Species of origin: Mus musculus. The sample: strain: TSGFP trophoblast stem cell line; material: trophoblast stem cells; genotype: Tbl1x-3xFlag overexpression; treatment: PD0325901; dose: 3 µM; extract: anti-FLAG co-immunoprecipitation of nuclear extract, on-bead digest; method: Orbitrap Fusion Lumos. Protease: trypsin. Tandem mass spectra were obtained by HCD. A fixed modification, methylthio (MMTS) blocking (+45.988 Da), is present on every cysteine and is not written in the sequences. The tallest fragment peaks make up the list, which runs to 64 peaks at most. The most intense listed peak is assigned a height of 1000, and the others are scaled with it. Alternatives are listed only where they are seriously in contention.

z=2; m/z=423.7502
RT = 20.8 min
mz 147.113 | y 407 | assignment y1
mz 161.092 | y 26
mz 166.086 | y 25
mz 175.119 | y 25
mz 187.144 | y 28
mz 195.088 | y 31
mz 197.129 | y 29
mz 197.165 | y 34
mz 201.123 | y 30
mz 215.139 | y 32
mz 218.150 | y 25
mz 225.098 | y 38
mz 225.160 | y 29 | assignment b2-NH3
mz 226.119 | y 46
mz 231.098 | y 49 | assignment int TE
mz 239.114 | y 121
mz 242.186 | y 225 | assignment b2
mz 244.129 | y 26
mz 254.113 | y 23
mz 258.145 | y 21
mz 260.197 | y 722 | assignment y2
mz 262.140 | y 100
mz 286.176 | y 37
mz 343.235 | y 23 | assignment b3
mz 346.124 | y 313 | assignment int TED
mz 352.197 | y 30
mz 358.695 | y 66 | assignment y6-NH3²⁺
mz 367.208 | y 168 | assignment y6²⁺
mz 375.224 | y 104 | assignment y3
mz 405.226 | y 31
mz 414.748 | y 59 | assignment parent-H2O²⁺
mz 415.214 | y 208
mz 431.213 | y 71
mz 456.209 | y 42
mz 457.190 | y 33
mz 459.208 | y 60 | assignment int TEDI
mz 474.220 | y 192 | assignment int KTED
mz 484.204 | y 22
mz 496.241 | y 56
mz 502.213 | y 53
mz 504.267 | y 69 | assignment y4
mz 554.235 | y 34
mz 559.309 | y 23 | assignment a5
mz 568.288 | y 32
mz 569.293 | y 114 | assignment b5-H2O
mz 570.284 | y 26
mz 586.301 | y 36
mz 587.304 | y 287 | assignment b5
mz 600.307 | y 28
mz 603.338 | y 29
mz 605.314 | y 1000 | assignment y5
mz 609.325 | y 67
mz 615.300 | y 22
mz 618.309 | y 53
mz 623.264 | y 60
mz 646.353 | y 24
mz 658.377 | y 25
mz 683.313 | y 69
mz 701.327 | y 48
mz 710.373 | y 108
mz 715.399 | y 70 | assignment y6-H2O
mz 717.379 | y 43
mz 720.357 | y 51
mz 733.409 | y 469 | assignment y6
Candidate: IKTEDIK (99%)
Mods: none | Chemical formula: C37H67N9O13 | Bonds covered: 6 of 6 | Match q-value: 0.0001 | Protein's organism: Mus musculus | Neutral mass: 845.486 Da | Order not fixed by the main ion series: none
Likely also present: HTLAYDK (2+), giving 239.11 is b2, 262.14 is y2, 352.20 is b3, 496.24 is y4, 586.30 is b5, 609.33 is y5, 701.33 is b6, 710.37 is y6